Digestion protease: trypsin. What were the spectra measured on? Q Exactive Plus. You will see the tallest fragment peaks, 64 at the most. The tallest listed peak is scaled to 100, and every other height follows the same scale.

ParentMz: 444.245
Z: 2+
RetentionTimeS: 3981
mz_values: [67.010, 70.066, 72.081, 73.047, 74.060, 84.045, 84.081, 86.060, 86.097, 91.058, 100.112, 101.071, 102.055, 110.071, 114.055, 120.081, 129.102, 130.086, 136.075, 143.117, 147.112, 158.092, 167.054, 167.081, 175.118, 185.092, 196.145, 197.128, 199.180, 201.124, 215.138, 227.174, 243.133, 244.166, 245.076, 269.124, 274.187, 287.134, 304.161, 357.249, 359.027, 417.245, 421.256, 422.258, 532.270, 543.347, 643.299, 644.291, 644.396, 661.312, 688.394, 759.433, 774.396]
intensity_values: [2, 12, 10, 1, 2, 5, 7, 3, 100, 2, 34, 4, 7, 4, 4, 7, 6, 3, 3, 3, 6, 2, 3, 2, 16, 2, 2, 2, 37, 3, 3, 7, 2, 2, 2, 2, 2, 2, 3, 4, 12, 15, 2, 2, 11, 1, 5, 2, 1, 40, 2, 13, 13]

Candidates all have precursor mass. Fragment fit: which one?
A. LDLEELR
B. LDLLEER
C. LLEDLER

Option C, LLEDLER.

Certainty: 0.99
Ion assignments:
175.118,y1
304.161,y2
417.245,y3
532.270,y4
661.312,y5
774.396,y6
227.174,b2
158.092,y1-NH3
287.134,y2-NH3
643.299,y5-H2O
644.291,y5-NH3
199.180,a2
215.138,internal-LE-CO
243.133,internal-LE
245.076,internal-ED
84.045,imm E-H2O
86.097,imm L/I
102.055,imm E